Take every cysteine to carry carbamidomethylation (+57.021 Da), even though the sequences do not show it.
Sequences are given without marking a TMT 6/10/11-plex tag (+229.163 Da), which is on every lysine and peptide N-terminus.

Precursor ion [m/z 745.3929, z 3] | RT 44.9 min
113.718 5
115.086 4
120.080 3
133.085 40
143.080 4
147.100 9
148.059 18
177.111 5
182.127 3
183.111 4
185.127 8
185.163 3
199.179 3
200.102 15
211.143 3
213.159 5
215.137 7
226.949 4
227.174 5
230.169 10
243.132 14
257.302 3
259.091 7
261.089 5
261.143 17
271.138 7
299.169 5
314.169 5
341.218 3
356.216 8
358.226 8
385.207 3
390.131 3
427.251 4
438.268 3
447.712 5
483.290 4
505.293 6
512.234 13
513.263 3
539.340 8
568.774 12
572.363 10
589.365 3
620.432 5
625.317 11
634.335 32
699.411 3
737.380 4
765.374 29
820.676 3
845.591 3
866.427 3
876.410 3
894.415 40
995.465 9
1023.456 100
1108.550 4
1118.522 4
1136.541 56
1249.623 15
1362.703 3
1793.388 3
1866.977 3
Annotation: 148.059 y1 +E, 261.143 y2 +L, 358.226 b1 +Q, 505.293 b2 +F, 634.335 b3 +E, 765.374 b4 +M, 894.415 b5 +E, 1023.456 b6 +E, 1136.541 b7 +L, 1249.623 b8 +I, 1362.703 b9 +L, 243.132 y2-H2O, 876.410 b5-H2O, 1118.522 b7-H2O, 737.380 a4, 866.427 a5, 995.465 a6, 1108.550 a7, 115.086 AA-CO internal, 143.080 AA internal, 185.127 LA internal, 185.163 VL-CO internal, 199.179 LI-CO internal, 200.102 AQ internal, 213.159 VL internal, 227.174 LI internal, 259.091 EE internal, 261.089 EM internal, 271.138 AAQ internal, 299.169 AQV internal, 314.169 ELA internal, 341.218 QVL internal, 356.216 ELI internal, 385.207 ELAA internal, 390.131 EME internal, 427.251 LELA internal, 120.080 immonium F, 230.169 intact tag
Possible peptides:
* QFEMEELILELAAQVLE	99%
Modified residues: only the fixed ones; Calculated monoisotopic mass: 2233.1755 Da; Share of listed intensity explained: 73%; Bond coverage: 11 of 16; Neutral mass: 2233.157 Da; Cleavage: one end was not made by the enzyme

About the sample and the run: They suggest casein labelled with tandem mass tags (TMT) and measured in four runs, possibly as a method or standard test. Protease: trypsin. Fragmentation used: HCD.